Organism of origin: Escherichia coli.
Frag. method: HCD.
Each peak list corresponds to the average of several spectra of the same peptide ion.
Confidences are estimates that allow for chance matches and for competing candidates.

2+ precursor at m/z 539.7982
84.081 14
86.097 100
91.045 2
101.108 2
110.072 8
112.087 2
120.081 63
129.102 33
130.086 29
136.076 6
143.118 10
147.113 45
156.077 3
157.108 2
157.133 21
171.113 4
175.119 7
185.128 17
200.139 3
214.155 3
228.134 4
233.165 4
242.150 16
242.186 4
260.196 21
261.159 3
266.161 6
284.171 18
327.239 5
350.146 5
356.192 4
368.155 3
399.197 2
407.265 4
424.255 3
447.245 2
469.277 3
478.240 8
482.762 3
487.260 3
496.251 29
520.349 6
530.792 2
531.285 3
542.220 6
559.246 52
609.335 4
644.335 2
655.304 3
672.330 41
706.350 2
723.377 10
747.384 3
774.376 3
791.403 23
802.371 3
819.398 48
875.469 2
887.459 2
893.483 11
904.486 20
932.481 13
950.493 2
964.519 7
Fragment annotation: {"86.097": "imm(L/I)", "147.113": "y1", "129.102": "y1-H2O", "130.086": "y1-NH3", "496.251": "y4", "157.133": "a2", "904.486": "a9", "284.171": "y2", "185.128": "b2", "242.150": "b3", "84.081": "imm(K-NH3)", "932.481": "b9", "143.118": "internal-GI-CO", "478.240": "y4-H2O", "110.072": "imm(H)", "266.161": "y2-H2O", "350.146": "internal-PDH", "171.113": "internal-GI", "609.335": "y5", "531.285": "precursor-NH3(2+)", "214.155": "a3", "706.350": "y6-H2O", "530.792": "precursor-H2O(2+)", "101.108": "imm(K)", "399.197": "y3"}
Suggested sequence: IAGIN[Deamidated]IPDHK
Estimated probability: 98%
Elemental formula: C48H79N13O15 | Matched intensity: 52% | Bonds covered: 7 of 9 | Protein: Small ribosomal subunit protein uS13 (rpsM, P0A7S9) | Location: 4-13 | Taxon: Escherichia coli
Another precursor seems to contribute: REGTDLFLK (2+), giving y2 260.196, y3 407.265, y4 520.349, b5 559.246, b6 672.330, b7 819.398